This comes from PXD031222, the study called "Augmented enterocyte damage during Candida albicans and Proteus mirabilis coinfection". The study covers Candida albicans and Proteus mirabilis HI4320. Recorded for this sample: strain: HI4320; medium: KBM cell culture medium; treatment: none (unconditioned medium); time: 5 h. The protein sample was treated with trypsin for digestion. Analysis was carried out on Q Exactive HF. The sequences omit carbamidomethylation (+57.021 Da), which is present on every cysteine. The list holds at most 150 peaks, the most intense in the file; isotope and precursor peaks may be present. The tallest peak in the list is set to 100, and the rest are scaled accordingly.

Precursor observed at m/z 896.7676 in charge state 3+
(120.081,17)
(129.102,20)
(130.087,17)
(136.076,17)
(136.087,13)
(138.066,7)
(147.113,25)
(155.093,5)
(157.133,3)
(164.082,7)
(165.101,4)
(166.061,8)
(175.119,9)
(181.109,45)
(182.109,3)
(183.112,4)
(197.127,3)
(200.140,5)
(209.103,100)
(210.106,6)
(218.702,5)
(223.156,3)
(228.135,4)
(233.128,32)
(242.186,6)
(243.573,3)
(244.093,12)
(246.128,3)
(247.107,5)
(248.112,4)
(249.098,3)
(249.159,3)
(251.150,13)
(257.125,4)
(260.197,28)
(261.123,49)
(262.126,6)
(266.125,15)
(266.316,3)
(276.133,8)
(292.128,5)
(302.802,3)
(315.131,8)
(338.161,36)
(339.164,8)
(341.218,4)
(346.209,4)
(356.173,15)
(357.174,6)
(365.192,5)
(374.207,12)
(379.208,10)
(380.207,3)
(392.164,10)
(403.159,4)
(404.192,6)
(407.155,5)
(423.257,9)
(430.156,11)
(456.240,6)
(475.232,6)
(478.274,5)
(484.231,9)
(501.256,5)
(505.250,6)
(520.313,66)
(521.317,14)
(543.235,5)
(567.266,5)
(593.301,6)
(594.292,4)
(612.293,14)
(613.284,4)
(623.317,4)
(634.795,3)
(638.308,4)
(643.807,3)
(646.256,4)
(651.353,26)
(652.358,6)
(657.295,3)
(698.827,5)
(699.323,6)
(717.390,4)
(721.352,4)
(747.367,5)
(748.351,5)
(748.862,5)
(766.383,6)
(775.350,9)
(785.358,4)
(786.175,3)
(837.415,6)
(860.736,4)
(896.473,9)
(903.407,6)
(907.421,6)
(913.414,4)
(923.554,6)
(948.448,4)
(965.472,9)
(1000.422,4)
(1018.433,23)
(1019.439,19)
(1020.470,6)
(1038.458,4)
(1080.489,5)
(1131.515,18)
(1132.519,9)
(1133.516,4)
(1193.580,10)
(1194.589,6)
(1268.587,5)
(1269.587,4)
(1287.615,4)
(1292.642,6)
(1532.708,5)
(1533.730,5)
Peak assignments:
y1 +K 147.113
y2 +I 260.197
y3 +Y 423.257
y4 +P 520.313
y5 +M 651.353
y6 +D 766.383
y7 +A 837.415
y8 +Q 965.472
y9 +D 1080.489
y10 +L 1193.580
y11 +V 1292.642
b2 +HA 209.103
b3 +F 356.173
b4 +Q 484.231
b5 +Q 612.293
b6 +Y 775.350
b7 +Q 903.407
b8 +D 1018.433
b9 +I 1131.515
b10 +H 1268.587
b10(2+) 634.795
b11(2+) +Q 698.827
b12(2+) +V 748.351
y1-H2O 129.102
y1-NH3 130.087
y2-H2O 242.186
y8-NH3 948.448
y11-NH3(2+) 638.308
b3-H2O 338.161
b8-H2O 1000.422
a2 181.109
QV-CO internal 200.140
IH-CO internal 223.156
QV internal 228.135
PY-CO internal 233.128
QD internal 244.093
IH internal 251.150
QQ internal 257.125
PY internal 261.123
HQ internal 266.125
FQ internal 276.133
QY internal 292.128
DQA internal 315.131
QVL internal 341.218
QDI internal 357.174
HQV internal 365.192
PYI internal 374.207
IHQ internal 379.208
MPY internal 392.164
FQQ internal 404.192
YQD internal 407.155
DQAD internal 430.156
AFQQ internal 475.232
IHQV internal 478.274
MPYI internal 505.250
Imm-F 120.081
Imm-Y 136.076
b2 M+1 210.106
PY internal M+1 262.126
b3-H2O M+1 339.164
IHQ internal M+1 380.207
y4 M+1 521.317
y5 M+1 652.358
b11(2+) M+1 699.323
b8 M+1 1019.439
b9 M+1 1132.519
b9 M+2 1133.516
y10 M+1 1194.589
b10 M+1 1269.587
Leading candidate: HAFQQYQDIHQVLDQADMPYIK
Confidence in the match: very strong, 99%
Formula: C121H178N32O36S | Calculated mass: 2687.2802 Da | Matched intensity: 80% | Bond coverage: 20 of 21 | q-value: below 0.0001 | Source protein: DNA mismatch repair protein MutS (mutS, B4F220) | Neutral mass: 2687.281 Da | Order not fixed by the main ion series: H1-A2